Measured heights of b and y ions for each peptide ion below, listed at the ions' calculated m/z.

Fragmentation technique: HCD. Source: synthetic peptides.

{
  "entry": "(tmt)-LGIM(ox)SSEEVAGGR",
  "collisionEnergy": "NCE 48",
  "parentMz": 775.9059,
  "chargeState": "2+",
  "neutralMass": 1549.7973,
  "mz": [175.119, 232.140, 289.162, 343.254, 360.199, 400.276, 459.267, 513.360, 588.310, 660.395, 717.353, 747.427, 804.385, 891.417],
  "i": [589, 130, 200, 689, 280, 999, 490, 480, 310, 50, 150, 40, 270, 160],
  "label": ["y1", "y2", "y3", "b1", "y4", "b2", "y5", "b3", "y6", "b4", "y7", "b5", "y8", "y9"]
}

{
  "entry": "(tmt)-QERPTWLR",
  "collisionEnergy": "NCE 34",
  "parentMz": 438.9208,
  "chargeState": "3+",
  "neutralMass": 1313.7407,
  "mz": [175.119, 288.203, 322.190, 336.695, 358.229, 414.746, 421.240, 474.282, 479.267, 487.271, 514.280, 570.822, 575.330, 643.372, 672.383, 841.473, 1027.552],
  "i": [839, 160, 879, 250, 410, 250, 250, 370, 150, 410, 739, 509, 310, 20, 999, 20, 20],
  "label": ["y1", "y2", "b3^2", "y5^2", "b1", "y6^2", "b5^2", "y3", "y7^2", "b2", "b6^2", "b7^2", "y4", "b3", "y5", "b5", "b6"]
}

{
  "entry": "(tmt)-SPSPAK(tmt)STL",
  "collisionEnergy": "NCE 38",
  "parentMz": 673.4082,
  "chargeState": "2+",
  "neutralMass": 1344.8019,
  "mz": [317.202, 414.255, 423.268, 466.784, 501.287, 513.821, 515.311, 557.337, 607.861, 669.377, 677.440, 748.477, 845.529, 932.561, 1029.614],
  "i": [999, 20, 150, 20, 210, 250, 70, 180, 200, 70, 110, 40, 400, 90, 839],
  "label": ["b1", "b2", "y6^2", "y7^2", "b3", "b6^2", "y8^2", "b7^2", "b8^2", "b5", "y4", "y5", "y6", "y7", "y8"]
}

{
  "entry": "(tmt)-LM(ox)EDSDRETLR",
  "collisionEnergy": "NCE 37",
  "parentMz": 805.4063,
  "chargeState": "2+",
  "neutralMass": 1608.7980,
  "mz": [175.119, 288.203, 337.701, 343.254, 389.251, 395.214, 438.730, 490.290, 496.244, 518.293, 560.765, 611.285, 619.332, 634.283, 674.394, 718.350, 876.453, 936.418, 991.480, 1120.523, 1435.694],
  "i": [810, 137, 95, 526, 358, 84, 210, 42, 95, 536, 63, 32, 63, 21, 999, 126, 421, 273, 105, 42, 53],
  "label": ["y1", "y2", "y5^2", "b1", "y3", "y6^2", "y7^2", "b2", "y8^2", "y4", "y9^2", "b8^2", "b3", "y10^2", "y5", "b10^2", "y7", "b6", "y8", "y9", "b10"]
}

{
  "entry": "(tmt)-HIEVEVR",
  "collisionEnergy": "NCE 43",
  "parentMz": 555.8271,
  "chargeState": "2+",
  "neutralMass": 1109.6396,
  "mz": [175.119, 274.187, 354.716, 367.229, 403.230, 419.237, 480.313, 502.298, 609.356, 631.341, 708.424, 744.425, 837.467],
  "i": [719, 999, 70, 559, 20, 30, 240, 190, 559, 80, 210, 180, 180],
  "label": ["y1", "y2", "b4^2", "b1", "y3", "b5^2", "b2", "y4", "b3", "y5", "b4", "y6", "b5"]
}

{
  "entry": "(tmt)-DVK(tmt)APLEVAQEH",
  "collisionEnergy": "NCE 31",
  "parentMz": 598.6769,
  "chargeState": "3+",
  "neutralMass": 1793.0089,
  "mz": [156.077, 285.119, 345.197, 401.265, 413.178, 436.784, 444.266, 484.215, 485.310, 541.852, 606.374, 655.908, 691.426, 725.417, 755.456, 819.977, 872.561, 922.463],
  "i": [999, 190, 60, 50, 40, 160, 10, 50, 10, 120, 509, 330, 330, 10, 260, 340, 10, 10],
  "label": ["y1", "y2", "b1", "b3^2", "y3", "b4^2", "b2", "y4", "b5^2", "b6^2", "b7^2", "b8^2", "b9^2", "y11^2", "b10^2", "b11^2", "b4", "y8"]
}

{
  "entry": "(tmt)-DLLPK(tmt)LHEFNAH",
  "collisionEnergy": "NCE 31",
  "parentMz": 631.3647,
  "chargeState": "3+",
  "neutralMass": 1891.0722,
  "mz": [156.077, 227.114, 341.157, 345.197, 458.281, 488.225, 513.342, 569.884, 571.365, 617.268, 638.413, 661.364, 702.934, 754.327, 774.448, 776.469, 833.490, 869.009],
  "i": [999, 170, 70, 100, 60, 80, 120, 180, 130, 30, 270, 60, 270, 20, 30, 110, 450, 679],
  "label": ["y1", "y2", "y3", "b1", "b2", "y4", "b5^2", "b6^2", "b3", "y5", "b7^2", "y9^2", "b8^2", "y6", "y11^2", "b9^2", "b10^2", "b11^2"]
}

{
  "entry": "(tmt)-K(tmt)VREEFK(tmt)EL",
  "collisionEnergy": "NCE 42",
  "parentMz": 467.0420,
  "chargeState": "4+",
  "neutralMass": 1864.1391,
  "mz": [132.102, 281.537, 294.218, 324.552, 343.752, 367.566, 416.589, 421.802, 486.324, 535.675, 550.845, 578.689, 587.428, 618.402, 624.379, 639.866, 765.471, 894.513, 1023.556, 1247.751],
  "i": [937, 375, 624, 229, 708, 999, 229, 166, 166, 146, 645, 83, 83, 624, 687, 83, 333, 83, 83, 83],
  "label": ["y1", "b3^3", "b1^2", "b4^3", "b2^2", "b5^3", "b6^3", "b3^2", "b4^2", "b7^3", "b5^2", "b8^3", "b1", "y3", "b6^2", "y8^2", "y4", "y5", "y6", "b6"]
}

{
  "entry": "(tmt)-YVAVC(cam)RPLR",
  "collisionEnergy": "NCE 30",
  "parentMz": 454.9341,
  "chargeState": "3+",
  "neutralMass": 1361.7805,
  "mz": [175.119, 193.132, 271.182, 288.203, 351.197, 385.256, 393.234, 400.732, 436.250, 485.784, 489.773, 492.302, 538.300, 563.339, 594.842, 662.407, 822.438, 871.493],
  "i": [559, 70, 50, 30, 40, 500, 200, 40, 100, 150, 290, 470, 70, 999, 350, 340, 50, 30],
  "label": ["y1", "y3^2", "y4^2", "y2", "y5^2", "y3", "b1", "y6^2", "y7^2", "y8^2", "b6^2", "b2", "b7^2", "b3", "b8^2", "b4", "b5", "y7"]
}

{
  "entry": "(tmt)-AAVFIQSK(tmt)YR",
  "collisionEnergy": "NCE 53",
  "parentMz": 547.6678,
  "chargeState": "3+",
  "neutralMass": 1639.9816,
  "mz": [175.119, 301.207, 338.182, 372.244, 471.313, 618.381, 731.465, 782.472, 1023.615, 1170.683],
  "i": [300, 480, 60, 999, 609, 200, 20, 10, 10, 10],
  "label": ["y1", "b1", "y2", "b2", "b3", "b4", "b5", "y4", "y6", "y7"]
}

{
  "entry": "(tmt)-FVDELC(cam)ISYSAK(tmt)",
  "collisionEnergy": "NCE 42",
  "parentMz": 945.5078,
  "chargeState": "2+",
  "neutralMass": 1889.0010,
  "mz": [376.276, 377.239, 447.313, 476.307, 534.345, 591.334, 697.408, 720.377, 784.440, 833.461, 897.524, 993.491, 1057.555, 1106.575, 1170.639, 1193.607, 1299.682, 1414.708, 1443.703],
  "i": [509, 819, 300, 280, 340, 999, 170, 609, 260, 280, 70, 280, 70, 60, 30, 40, 20, 10, 10],
  "label": ["y1", "b1", "y2", "b2", "y3", "b3", "y4", "b4", "y5", "b5", "y6", "b6", "y7", "b7", "y8", "b8", "y9", "y10", "b10"]
}